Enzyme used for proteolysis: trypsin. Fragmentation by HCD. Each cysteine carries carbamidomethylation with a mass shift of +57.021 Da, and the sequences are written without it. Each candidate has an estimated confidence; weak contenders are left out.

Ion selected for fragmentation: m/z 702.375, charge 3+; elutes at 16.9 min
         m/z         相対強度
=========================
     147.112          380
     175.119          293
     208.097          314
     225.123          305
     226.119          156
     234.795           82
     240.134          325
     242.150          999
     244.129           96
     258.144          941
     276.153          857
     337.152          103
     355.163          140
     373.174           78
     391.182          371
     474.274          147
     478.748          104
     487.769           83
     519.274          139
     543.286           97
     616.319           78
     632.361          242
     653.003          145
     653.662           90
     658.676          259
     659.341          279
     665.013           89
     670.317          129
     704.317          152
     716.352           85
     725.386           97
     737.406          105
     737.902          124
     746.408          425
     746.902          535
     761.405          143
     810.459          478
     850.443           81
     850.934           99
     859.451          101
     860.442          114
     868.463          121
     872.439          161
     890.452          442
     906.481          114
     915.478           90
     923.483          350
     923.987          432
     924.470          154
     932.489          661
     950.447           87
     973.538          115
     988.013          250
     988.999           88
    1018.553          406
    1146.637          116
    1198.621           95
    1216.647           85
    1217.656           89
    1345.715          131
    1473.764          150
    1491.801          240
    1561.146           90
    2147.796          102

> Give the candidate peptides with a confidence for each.
LQEDKPTFKKEEIKDEK 0.99

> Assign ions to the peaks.
242.15 b2, 258.14 y2-18, 276.15 y2, 932.49 y15^2+, 810.46 y13^2+, 890.45 y7, 923.99 y15-17^2+, 746.41 y12^2+, 1018.55 y8, 147.11 y1, 391.18 y3, 923.48 y15-18^2+, 225.12 b2-17, 988.01 y16-17^2+, 632.36 y5, 1491.80 y12, 872.44 y7-18, 1473.76 b12, 474.27 int. KPTF, 761.41 y6, 519.27 y4, 737.90 y12-17^2+, 1146.64 y9, 906.48 b15-18^2+, 737.41 y12-18^2+, 859.45 y14-17^2+, 244.13 int. DK, 915.48 b15^2+, 373.17 y3-18

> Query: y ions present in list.
y1, y2, y3, y4, y5, y6, y7, y8, y9, y12, y13 and y15.

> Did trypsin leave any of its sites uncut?
The peptide has 3, after K9, K10 and K14.

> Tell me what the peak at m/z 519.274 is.
The identity of the m/z 519.274 peak is y4: the last 4 residues (KDEK), charge 1+.

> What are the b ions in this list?
b2, b12 and b15.